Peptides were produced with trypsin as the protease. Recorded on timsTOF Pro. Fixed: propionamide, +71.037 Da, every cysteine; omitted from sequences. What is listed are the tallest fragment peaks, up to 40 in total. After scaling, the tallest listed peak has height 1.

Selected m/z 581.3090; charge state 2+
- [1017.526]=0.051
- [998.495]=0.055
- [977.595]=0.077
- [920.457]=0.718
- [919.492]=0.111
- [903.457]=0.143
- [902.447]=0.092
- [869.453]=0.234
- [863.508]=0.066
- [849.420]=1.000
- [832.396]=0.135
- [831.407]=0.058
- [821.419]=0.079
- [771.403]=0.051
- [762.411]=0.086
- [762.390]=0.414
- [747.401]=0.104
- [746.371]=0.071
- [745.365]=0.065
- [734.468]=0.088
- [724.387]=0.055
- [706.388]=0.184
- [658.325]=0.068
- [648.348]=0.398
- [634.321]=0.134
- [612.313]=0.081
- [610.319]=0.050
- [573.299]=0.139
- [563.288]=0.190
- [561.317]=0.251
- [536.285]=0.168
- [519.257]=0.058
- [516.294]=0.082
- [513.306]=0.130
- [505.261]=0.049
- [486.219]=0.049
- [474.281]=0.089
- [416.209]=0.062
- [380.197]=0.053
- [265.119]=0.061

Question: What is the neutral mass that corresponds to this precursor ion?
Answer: 1160.603 Da, obtained as 2 × (m/z − 1.00728).

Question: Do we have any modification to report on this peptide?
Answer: No, nothing to report.

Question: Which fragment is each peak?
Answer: [(474.281, "y3 +WLR"), (561.317, "y4 +S"), (648.348, "y5 +S"), (762.390, "y6 +N"), (849.420, "y7 +S"), (920.457, "y8 +A"), (745.365, "y6-NH3"), (831.407, "y7-H2O"), (832.396, "y7-NH3"), (416.209, "y7-H2O^2+"), (902.447, "y8-H2O")]

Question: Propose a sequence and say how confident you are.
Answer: AGLASNSSWLR 99%

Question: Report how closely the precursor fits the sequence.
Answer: From the calculated m/z, 581.3042, an error of +8.3 ppm follows.

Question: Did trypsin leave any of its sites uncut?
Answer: Zero missed sites.

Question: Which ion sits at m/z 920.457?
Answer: The ion at m/z 920.457 is y8, corresponding to the last 8 residues (ASNSSWLR), charge 1+.